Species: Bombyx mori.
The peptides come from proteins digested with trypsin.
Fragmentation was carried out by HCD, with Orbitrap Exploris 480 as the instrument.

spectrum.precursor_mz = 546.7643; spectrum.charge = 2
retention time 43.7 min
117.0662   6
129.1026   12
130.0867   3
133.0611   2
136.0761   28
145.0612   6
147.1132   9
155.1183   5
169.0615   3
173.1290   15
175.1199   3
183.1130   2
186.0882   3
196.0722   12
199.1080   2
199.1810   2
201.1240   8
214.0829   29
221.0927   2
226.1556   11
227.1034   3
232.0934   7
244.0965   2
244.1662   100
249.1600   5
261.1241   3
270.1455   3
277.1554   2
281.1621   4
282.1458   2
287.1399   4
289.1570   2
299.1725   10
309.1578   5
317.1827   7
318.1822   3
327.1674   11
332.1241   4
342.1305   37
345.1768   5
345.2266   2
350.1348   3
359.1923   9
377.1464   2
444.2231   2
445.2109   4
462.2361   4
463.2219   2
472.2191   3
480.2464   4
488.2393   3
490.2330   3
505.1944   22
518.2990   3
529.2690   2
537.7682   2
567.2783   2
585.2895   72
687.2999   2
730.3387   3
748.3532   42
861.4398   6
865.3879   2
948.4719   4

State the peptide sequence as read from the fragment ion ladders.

The uncharged mass of the precursor at m/z 546.7643 (2+) is 1091.514 Da.

y ions in order from the C-terminus, measured from water plus a proton (19.018):
y1 147.1132: +128.0954 = K
y2 244.1662: +97.0530 = P
y3 359.1923: +115.0261 = D
y4 488.2393: +129.0470 = E
y5 585.2895: +97.0502 = P
y6 748.3532: +163.0637 = Y
y7 861.4398: +113.0866 = L/I
y8 948.4719: +87.0321 = S
Spacing between the final y ion and MH+: 144.05 = a gap that fits G + S (order open)

b series (read from the N-terminus; start 1.007, a proton):
b2 145.0612: +144.0539 = a gap that fits G + S (order open)
b3 232.0934: +87.0322 = S
b4 345.1768: +113.0834 = L/I

From these steps alone: (144.0539 Da)SLYPEDPK. L stands for leucine or isoleucine, which have the same mass.

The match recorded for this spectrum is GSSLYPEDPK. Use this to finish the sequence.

Gap 144.0539 -> GS (144.053)
The whole peptide comes to 1091.514 Da, against 1091.514 measured.

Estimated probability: 0.99
Peak labels:
244.1662 → y2
585.2895 → y5
748.3532 → y6
342.1305 → int. PED
214.0829 → b3-H2O
136.0761 → immonium Y
505.1944 → int. YPED
173.1290 → int. SL-CO
129.1026 → y1-H2O
327.1674 → b4-H2O
226.1556 → y2-H2O
359.1923 → y3
147.1132 → y1
201.1240 → int. SL
317.1827 → a4
232.0934 → b3
145.0612 → b2
117.0662 → a2
861.4398 → y7
345.1768 → b4
249.1600 → int. LY-CO
948.4719 → y8
261.1241 → int. YP
490.2330 → b5-H2O
130.0867 → y1-NH3
730.3387 → y6-H2O
227.1034 → int. PE
488.2393 → y4
567.2783 → y5-H2O
277.1554 → int. LY
199.1080 → int. PE-CO
183.1130 → int. SL-H2O